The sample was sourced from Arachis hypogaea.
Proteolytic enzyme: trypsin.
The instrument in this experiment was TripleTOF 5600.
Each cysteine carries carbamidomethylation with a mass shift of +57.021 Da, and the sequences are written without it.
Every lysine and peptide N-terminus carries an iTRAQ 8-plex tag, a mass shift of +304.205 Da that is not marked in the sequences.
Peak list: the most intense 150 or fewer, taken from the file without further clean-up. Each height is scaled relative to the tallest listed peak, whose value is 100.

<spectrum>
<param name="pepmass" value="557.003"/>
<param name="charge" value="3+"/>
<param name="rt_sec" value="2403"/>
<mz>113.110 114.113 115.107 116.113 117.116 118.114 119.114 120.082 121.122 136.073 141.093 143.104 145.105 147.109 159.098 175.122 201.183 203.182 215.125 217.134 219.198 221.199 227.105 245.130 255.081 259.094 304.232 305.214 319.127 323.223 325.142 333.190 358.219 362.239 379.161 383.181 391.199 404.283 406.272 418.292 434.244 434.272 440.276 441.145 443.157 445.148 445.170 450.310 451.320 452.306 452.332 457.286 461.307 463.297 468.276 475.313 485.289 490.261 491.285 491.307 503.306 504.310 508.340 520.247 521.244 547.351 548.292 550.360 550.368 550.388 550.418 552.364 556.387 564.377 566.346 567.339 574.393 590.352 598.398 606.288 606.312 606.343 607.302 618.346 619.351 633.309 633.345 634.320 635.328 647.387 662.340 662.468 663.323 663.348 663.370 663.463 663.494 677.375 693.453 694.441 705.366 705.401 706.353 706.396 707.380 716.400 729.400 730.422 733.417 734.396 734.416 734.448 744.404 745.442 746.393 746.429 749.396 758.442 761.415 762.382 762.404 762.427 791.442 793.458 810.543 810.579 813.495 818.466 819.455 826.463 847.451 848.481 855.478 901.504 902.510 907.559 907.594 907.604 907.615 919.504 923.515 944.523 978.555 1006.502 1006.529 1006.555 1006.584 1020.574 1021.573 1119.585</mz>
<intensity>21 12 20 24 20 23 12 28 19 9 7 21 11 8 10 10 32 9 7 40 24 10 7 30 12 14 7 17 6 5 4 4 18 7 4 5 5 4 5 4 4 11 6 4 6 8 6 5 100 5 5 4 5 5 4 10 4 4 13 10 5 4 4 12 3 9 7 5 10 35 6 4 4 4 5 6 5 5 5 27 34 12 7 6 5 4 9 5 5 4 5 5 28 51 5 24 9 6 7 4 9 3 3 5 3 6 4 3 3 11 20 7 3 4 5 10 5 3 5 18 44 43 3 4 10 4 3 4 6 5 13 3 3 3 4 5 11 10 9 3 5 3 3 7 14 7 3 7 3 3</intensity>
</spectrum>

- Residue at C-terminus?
  K (lysine).

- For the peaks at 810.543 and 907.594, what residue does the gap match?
  With a residue mass of 97.053, proline (P) matches the gap of 97.051.

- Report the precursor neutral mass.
  Mass (neutral) 1667.987 Da, computed as (m/z − 1.00728) × 3.

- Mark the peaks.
  y1 = 451.32; b3 = 663.35; b4 = 762.40; y2 = 550.39; b2 = 606.31; reporter = 116.11; y3 = 663.46; reporter = 118.11; reporter = 113.11; a4 = 734.42; reporter = 115.11; reporter = 117.12; reporter = 121.12; whole tag = 305.21; b6 = 1006.53; b1 = 491.29; reporter = 114.11; reporter = 119.11; y5 = 907.59; y4 = 810.54; a1 = 463.30; b4-H2O = 744.40

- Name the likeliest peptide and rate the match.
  {"WDGVPFLVK": 0.99}

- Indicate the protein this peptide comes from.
  Glucose-6-phosphate 1-dehydrogenase (Ahy_A06g027291, A0A445CN56), residues 942 to 950.